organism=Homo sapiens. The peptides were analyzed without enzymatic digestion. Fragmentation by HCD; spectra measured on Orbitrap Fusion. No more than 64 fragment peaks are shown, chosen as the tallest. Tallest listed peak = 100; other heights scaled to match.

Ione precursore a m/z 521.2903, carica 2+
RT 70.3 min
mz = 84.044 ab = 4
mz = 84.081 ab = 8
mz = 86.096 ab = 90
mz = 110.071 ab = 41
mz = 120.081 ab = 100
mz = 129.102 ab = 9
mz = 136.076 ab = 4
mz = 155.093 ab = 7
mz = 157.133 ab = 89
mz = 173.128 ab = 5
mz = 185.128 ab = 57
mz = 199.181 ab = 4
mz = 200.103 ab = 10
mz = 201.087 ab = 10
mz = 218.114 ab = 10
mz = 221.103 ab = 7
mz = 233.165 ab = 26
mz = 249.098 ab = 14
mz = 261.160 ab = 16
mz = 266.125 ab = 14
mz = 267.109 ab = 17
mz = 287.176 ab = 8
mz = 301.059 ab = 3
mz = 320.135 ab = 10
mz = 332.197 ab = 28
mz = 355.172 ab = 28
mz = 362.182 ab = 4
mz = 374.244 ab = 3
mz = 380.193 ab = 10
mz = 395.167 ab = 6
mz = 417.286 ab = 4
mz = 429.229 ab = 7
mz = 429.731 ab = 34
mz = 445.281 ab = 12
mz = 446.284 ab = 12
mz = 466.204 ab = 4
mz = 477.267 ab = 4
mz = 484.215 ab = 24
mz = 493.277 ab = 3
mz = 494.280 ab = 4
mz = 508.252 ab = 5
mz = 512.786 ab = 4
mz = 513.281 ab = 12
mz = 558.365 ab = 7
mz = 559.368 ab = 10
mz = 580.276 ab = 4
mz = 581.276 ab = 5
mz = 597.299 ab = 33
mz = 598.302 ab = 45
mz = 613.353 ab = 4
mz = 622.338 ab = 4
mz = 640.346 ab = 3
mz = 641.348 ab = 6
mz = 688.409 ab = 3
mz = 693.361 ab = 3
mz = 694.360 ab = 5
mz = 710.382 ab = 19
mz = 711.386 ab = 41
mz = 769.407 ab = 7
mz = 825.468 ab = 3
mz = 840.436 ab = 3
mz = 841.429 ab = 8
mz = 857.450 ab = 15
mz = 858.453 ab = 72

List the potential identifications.
#1 ALFLLEHQA, probability 99%

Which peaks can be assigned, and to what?
84.044 is E-H2O immonium, 86.096 is L/I immonium, 110.071 is H immonium, 120.081 is F immonium, 157.133 is a2, 185.128 is b2, 200.103 is y2-H2O, 201.087 is y2-NH3, 218.114 is y2, 233.165 is internal LF-CO, 249.098 is internal EH-H2O, 261.160 is internal LF, 266.125 is internal HQ, 267.109 is internal EH, 332.197 is b3, 355.172 is y3, 362.182 is internal LEH-H2O, 374.244 is internal LFL, 380.193 is internal LEH, 395.167 is internal EHQ, 417.286 is a4, 429.229 is y7++, 445.281 is b4, 466.204 is y4-H2O, 484.215 is y4, 493.277 is internal LLEH, 508.252 is internal LEHQ, 558.365 is b5, 580.276 is y5-NH3, 597.299 is y5, 693.361 is y6-NH3, 710.382 is y6, 857.450 is y7

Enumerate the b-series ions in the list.
b2, b3, b4 and b5.